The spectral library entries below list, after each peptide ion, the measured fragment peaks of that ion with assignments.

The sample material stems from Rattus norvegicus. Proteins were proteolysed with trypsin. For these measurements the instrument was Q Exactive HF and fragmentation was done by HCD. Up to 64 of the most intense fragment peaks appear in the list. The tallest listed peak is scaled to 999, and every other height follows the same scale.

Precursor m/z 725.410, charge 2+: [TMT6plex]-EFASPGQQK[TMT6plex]
100.113=100
110.072=39
173.149=73
175.119=51
175.156=46
176.160=64
188.160=53
218.174=66
218.196=99
230.171=943 "intact tag"
248.181=83
304.302=49
330.270=41
331.219=193 "a1"
333.191=52
345.199=37
359.212=608 "b1"
376.276=474 "y1"
393.235=43
393.739=69 "y5++"
437.253=42 "y6++"
478.283=109 "a2"
504.335=206 "y2"
506.281=386 "b2"
549.323=112 "a3"
559.304=64 "b3-H2O"
577.318=510 "b3"
629.337=73
632.379=66
636.356=100 "a4"
637.370=38
646.342=73 "b4-H2O"
664.351=815 "b4"
683.906=50
689.423=102 "y4"
692.871=85
702.399=45
702.897=47
703.402=49
710.409=38
715.901=74
716.403=245 "precursor-H2O++"
716.897=382 "precursor-NH3++"
717.892=37
719.379=44
785.455=44
786.469=999 "y5"
790.498=39
818.420=75 "b6"
873.501=443 "y6"
891.478=64
918.490=39 "a7"
944.538=214 "y7"
946.489=140 "b7"
1074.547=107 "b8"
1075.537=49
1091.607=327 "y8"
1092.593=200
1220.640=187
1274.665=41
1275.650=75
1291.691=310
1292.689=654
1321.632=37
Probability: 99%

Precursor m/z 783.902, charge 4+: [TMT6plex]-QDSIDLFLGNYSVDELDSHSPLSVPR
110.072=422 "immonium H"
120.081=999 "immonium F"
136.076=240 "immonium Y"
175.119=110 "y1"
229.118=88
230.171=315 "intact tag"
232.064=125
272.172=204 "y2"
331.132=91
343.253=89
376.276=709
394.701=85
433.754=96
451.235=99
473.326=106
523.346=663
554.238=96
560.286=93 "b3"
561.323=166
582.235=295
587.278=81
598.372=90
618.828=80
636.426=160
652.396=167
668.408=283 "y6"
671.433=200
699.428=498
705.409=119
723.427=500
729.300=196
730.305=254
734.411=79
734.926=99
752.916=174
755.439=220 "y7"
762.396=90
765.477=143
774.422=192
774.899=392
788.397=681 "b5"
799.383=106
802.496=103
819.412=178 "y15++"
836.515=379
837.513=475
842.383=91
843.393=130
844.407=152
866.504=122
892.482=102
893.530=171
901.483=640 "b6"
912.478=138
913.501=122
979.537=149 "y9"
983.582=215
984.582=435
986.470=179 "y18++"
1043.528=167
1048.553=360 "b7"
1094.551=107 "y10"
1121.640=108
1451.711=121 "y13"
Probability: 99%

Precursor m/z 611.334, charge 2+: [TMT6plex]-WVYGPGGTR
110.072=774
112.087=84 "immonium R-NH3"
115.087=88
120.081=201
136.076=178 "immonium Y"
158.093=136 "y1-NH3"
175.119=564 "y1"
188.161=83
204.077=95
216.678=257
216.713=110
217.076=94
217.097=167
217.117=142
230.171=999 "intact tag"
248.181=184
304.298=78
341.216=73
343.260=80
345.196=75
355.071=235
355.213=188
356.072=319
357.069=93
359.205=95
376.276=208
388.254=145 "a1"
411.759=73
416.251=399 "b1"
445.298=116
460.251=77
470.240=75 "y5-NH3"
473.326=71
487.262=105 "y5"
498.281=80
515.316=321 "b2"
527.253=72 "y6-NH3"
542.348=109
544.278=175 "y6"
571.813=103
572.366=290
579.356=101
579.862=716
581.313=125
585.312=180
592.368=93
602.330=97 "precursor-H2O++"
678.378=171 "b3"
690.333=72 "y7-NH3"
707.345=251 "y7"
709.419=82
730.370=145
735.403=272 "b4"
737.398=79
764.484=78
801.423=78
806.417=349 "y8"
889.484=70 "b6"
946.497=77 "b7"
992.499=243
1010.532=83
1047.530=96 "b8"
1063.536=233
1064.535=534
Probability: 99%

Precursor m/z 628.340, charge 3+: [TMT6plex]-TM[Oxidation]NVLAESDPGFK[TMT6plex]
102.055=148 "immonium E"
110.072=146
112.087=59
120.081=270 "immonium F"
136.075=103
155.081=138
158.092=59
173.092=84
175.120=397
201.087=141
217.185=116
217.206=153
217.226=77
230.171=660 "intact tag"
248.181=170
301.244=173
304.295=65
305.158=73
323.672=101
329.240=466
332.189=194
339.213=452 "y4++"
343.253=74
346.187=233
361.209=120
376.276=467 "y1"
402.726=88
423.233=69
456.337=80
460.278=73
486.775=74
489.363=195
523.346=239 "y2"
580.368=458 "y3"
581.363=116
592.298=229 "b3"
610.407=77
652.308=156
663.363=107
677.420=999 "y4"
691.368=387 "b4"
692.359=135
740.445=110
746.435=72
792.429=96
796.368=63
804.454=285 "b5"
805.443=103
811.482=65
821.387=168
875.485=144 "b6"
895.430=84
906.470=62
929.555=496
930.537=109
934.456=96
1026.494=58
1081.523=79
1097.520=115
1098.532=290
1100.515=211
1101.540=221
1142.567=111
1206.565=91
Probability: 99%

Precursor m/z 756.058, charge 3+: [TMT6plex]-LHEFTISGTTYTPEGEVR
110.072=57 "immonium H"
120.081=53 "immonium F"
136.076=65 "immonium Y"
175.120=77 "y1"
199.108=29 "internal-TP"
217.564=29
230.171=143 "intact tag"
248.181=35
274.188=63 "y2"
305.182=72 "b3++"
343.254=33 "b1"
343.677=52 "y6++"
364.719=37
376.276=97
378.717=105 "b4++"
407.227=41
420.235=376 "b5-H2O++"
429.240=153 "b5++"
460.250=84 "y4"
462.778=31
471.788=31
476.779=38 "b6-H2O++"
480.314=69 "b2"
485.782=33 "b6++"
520.292=60 "b7-H2O++"
529.298=45 "b7++"
544.292=62
548.803=40 "b8-H2O++"
557.809=29 "b8++"
570.355=37
589.296=32 "y5"
599.328=58 "b9-H2O++"
609.357=99 "b3"
640.847=81
643.363=101
644.378=89
649.853=36 "b10-H2O++"
650.355=41 "b10-H2O++ 13C"
657.378=172
669.342=28
685.392=39
686.348=311 "y6"
694.465=29
702.356=999
724.396=49
726.841=59
743.373=32
747.401=37
765.932=38
766.433=78
787.396=160 "y7"
816.959=30
830.430=56 "b13-H2O++"
839.463=56 "b5-H2O"
852.475=53
857.475=105 "b5"
884.505=30
950.461=147 "y8"
970.555=54 "b6"
1051.511=100 "y9"
1152.556=43 "y10"
1209.574=73 "y11"
1296.611=103 "y12"
1355.740=43
Probability: 99%